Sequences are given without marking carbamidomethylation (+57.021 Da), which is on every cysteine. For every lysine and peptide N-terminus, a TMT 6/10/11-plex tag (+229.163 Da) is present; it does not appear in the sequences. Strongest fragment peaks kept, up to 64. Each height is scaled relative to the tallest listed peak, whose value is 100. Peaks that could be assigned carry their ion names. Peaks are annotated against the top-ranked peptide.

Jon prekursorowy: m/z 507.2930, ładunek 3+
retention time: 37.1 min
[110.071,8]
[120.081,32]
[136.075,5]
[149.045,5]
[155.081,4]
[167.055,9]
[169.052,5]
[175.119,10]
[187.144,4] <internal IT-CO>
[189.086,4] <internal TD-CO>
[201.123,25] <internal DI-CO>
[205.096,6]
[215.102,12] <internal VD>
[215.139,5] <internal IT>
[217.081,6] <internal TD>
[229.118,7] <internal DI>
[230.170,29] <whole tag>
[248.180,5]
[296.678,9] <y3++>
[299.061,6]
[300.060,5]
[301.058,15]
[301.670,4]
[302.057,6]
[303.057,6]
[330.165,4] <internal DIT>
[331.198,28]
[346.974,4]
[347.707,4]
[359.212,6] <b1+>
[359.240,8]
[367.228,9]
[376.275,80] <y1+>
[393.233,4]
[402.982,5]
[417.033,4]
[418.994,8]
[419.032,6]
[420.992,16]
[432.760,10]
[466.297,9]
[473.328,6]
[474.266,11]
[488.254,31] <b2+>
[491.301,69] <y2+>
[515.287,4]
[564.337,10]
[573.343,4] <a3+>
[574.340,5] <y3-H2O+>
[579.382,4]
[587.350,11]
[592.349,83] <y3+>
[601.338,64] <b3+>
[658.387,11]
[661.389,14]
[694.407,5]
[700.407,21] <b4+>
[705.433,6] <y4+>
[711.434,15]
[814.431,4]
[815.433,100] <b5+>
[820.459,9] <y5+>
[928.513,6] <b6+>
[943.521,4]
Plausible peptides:
1. EELVDITDK (confidence 0.99)
Formula: C61[13C]8H116N12[15N]2O23
Calculated monoisotopic mass: 1518.8547 Da
Precursor error: +1.6 ppm
Matched intensity: 63%
Bond coverage: 8 of 8
Protein match: YjbQ family protein (DQK91_13945, A0A6P1ZEQ6)
Measured neutral mass: 1518.857 Da
Order not shown by the fragments: none

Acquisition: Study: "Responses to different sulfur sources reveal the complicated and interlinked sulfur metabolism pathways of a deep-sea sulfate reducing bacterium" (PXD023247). Material from Oceanidesulfovibrio marinus was analysed. Recorded for this sample: run type: fraction series; strain: CS1; material: cells. Protease used: trypsin. MS instrument: Q Exactive Plus | fragmentation: HCD.